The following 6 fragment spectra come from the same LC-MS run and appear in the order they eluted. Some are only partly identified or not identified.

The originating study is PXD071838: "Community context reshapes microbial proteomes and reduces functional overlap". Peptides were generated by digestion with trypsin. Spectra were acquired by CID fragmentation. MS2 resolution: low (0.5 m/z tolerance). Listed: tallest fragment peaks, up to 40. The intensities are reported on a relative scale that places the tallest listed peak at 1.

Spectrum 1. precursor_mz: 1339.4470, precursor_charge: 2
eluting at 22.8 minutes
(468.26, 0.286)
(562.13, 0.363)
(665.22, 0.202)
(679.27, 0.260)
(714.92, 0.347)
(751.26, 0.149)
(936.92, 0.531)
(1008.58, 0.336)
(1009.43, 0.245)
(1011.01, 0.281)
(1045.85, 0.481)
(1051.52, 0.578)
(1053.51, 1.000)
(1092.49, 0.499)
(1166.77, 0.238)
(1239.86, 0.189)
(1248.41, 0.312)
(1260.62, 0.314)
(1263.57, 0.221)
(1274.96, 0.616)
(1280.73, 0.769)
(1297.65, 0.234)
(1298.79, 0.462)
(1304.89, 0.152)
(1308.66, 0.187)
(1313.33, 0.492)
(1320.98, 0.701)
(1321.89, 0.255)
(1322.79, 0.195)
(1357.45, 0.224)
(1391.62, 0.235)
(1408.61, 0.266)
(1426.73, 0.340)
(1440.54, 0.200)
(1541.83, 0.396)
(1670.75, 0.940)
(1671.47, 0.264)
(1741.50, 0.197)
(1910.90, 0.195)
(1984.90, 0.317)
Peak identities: y10 = 1053.51; y12 = 1297.65; y13 = 1426.73; y14 = 1541.83; y15 = 1670.75; b9 = 1008.58; b17 = 1984.90; y13-H2O = 1408.61; y17-H2O = 1910.90; b9 M+1 = 1009.43
Matches:
1. SSDEDTDEEEDEEDDEDNDSSGSK (strong)
Calculated mass: 2676.8914 Da; Bonds covered: 6 of 23

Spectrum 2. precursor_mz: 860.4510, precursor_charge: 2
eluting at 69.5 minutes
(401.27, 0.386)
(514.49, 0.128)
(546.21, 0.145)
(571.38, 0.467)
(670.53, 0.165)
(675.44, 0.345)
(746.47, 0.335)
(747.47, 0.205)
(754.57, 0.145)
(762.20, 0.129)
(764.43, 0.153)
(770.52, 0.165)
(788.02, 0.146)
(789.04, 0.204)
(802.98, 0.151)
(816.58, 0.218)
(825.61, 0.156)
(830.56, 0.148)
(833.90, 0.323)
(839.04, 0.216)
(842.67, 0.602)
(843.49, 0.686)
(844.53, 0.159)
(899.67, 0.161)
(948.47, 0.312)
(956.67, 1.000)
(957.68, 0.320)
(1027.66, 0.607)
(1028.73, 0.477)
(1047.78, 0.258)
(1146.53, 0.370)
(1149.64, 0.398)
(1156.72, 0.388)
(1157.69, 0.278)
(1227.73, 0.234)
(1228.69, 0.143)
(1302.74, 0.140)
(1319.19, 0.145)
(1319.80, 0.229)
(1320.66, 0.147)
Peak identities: y3 = 401.27; y4 = 514.49; y5 = 571.38; y6 = 670.53; y8 = 899.67; y9 = 956.67; y10 = 1027.66; y11 = 1156.72; y12 = 1227.73; b7 = 764.43; b11 = 1149.64; b13 = 1319.80; b5-H2O = 546.21; b6-H2O = 675.44; b7-H2O = 746.47; b13-NH3 = 1302.74; b7-H2O M+1 = 747.47; y9 M+1 = 957.68; y10 M+1 = 1028.73; y11 M+1 = 1157.69; y12 M+1 = 1228.69; b13 M+1 = 1320.66
Matches:
1. TLDYAEAGDNVGILLR (very strong)
Calculated mass: 1718.8839 Da; Bonds covered: 9 of 15

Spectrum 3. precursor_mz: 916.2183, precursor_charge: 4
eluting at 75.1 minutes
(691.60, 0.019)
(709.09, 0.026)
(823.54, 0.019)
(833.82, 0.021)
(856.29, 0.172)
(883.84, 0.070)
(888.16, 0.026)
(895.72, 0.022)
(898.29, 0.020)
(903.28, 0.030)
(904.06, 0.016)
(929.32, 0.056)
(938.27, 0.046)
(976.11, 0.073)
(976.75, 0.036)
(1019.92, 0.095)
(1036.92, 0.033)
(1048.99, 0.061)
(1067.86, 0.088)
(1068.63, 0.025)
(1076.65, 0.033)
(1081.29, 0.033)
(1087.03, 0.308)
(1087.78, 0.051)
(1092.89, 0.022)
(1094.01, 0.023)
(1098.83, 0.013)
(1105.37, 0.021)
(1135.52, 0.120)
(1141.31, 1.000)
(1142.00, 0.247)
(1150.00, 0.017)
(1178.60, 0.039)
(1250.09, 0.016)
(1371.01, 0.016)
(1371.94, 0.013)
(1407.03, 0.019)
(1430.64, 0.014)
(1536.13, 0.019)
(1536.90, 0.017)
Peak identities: y11 = 1076.65; y15++ = 709.09; y19++ = 929.32; y21++ = 1036.92; y30+++ = 976.11; y31+++ = 1019.92; y33+++ = 1067.86; y34+++ = 1087.03; y35+++ or y23-NH3++ = 1141.31
Matches:
1. IQYGGSMNAGNAAELLSKPDIDGGLIGGASLKPDFGK (strong)
Calculated mass: 3660.8458 Da; Bonds covered: 8 of 36

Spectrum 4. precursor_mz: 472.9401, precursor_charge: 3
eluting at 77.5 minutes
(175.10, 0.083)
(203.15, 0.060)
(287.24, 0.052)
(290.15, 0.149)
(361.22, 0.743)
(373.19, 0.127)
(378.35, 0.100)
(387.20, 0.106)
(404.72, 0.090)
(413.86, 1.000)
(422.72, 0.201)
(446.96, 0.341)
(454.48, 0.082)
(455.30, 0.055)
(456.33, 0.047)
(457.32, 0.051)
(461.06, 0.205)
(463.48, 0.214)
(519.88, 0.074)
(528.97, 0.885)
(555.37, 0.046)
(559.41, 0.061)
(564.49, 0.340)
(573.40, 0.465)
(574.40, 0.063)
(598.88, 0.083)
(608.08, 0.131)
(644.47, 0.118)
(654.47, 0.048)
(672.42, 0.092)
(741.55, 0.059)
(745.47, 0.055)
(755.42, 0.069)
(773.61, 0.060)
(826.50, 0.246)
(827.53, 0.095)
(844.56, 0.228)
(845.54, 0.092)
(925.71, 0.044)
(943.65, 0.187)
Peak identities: y1 = 175.10; y2 = 290.15; y3 = 361.22; y5 = 573.40; y5++ = 287.24; y6 = 644.47; y7 = 745.47; y7++ = 373.19; y12++ = 608.08; b2 = 203.15; b6 = 559.41; b7 = 672.42; b8 = 773.61; b8++ = 387.20; b9 = 844.56; b9++ = 422.72; b10 = 943.65; b11++ = 528.97; b12++ = 564.49; y4-NH3 = 457.32; y12-H2O++ = 598.88; b7-H2O = 654.47; b8-H2O = 755.42; b8-H2O++ = 378.35; b9-H2O = 826.50; b9-H2O++ = 413.86; b10-H2O++ = 463.48; b11-H2O++ = 519.88; y5 M+1 = 574.40; b9-H2O M+1 = 827.53; b9 M+1 = 845.54
Matches:
1. TTLTAAITAVLADR (very strong)
Calculated mass: 1415.7984 Da; Bonds covered: 9 of 13

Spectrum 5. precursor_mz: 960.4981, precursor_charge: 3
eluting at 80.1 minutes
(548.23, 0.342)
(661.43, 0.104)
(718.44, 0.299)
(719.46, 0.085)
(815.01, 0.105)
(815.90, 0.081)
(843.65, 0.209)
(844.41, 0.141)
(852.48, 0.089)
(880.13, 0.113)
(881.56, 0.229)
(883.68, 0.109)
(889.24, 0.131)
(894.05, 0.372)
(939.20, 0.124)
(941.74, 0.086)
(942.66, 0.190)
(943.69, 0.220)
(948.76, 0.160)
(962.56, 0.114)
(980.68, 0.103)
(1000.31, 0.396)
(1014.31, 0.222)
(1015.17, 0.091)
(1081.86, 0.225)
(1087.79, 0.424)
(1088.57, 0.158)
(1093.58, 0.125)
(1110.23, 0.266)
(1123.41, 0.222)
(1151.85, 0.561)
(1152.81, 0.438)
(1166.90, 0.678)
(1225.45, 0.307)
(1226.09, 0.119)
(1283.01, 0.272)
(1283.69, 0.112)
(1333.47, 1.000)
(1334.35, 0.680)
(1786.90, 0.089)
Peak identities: y4 = 548.23; y5 = 661.43; y6 = 718.44; y7 = 881.56; y8 = 980.68; y9 = 1093.58; b10 = 1123.41; b17 = 1786.90; b17++ = 894.05; b19++ = 1000.31; b20++ = 1081.86; b21++ = 1110.23; b22++ = 1166.90; y8-H2O = 962.56; b18-H2O++ = 941.74; y6 M+1 = 719.46
Matches:
1. LGYEVTIFEALHEAGGVLVYGIPEFR (strong)
Calculated mass: 2878.4905 Da; Bonds covered: 7 of 25

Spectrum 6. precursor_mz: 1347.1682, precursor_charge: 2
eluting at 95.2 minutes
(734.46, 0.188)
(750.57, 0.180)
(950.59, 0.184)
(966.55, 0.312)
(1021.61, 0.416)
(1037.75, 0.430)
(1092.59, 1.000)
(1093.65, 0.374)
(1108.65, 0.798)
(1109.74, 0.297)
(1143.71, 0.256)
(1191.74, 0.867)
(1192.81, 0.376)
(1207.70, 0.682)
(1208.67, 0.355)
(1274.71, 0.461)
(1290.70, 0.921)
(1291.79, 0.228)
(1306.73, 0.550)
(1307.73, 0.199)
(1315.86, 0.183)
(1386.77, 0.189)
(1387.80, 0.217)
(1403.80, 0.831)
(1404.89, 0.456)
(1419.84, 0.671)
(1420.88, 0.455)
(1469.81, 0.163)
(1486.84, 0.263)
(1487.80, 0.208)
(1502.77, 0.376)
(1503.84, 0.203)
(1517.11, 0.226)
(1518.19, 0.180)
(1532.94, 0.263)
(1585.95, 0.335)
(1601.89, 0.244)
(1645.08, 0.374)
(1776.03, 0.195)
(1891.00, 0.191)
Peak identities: y7 = 750.57; y9 = 966.55; y10 = 1037.75; y11 = 1108.65; y12 = 1207.70; y13 = 1306.73; y14 = 1419.84; y15 = 1532.94; y18 = 1776.03; b13 = 1274.71; b14 = 1387.80; b15 = 1486.84; b16 = 1585.95; b12-H2O = 1143.71; b15-NH3 = 1469.81; y11 M+1 = 1109.74; y12 M+1 = 1208.67; y13 M+1 = 1307.73; y14 M+1 = 1420.88; b15 M+1 = 1487.80
Matches:
1. NMITGAAQMDGAILVVAATDGVM(+15.99)AQTK (moderate)
2. NM(+15.99)ITGAAQMDGAILVVAATDGVMAQTK (very weak)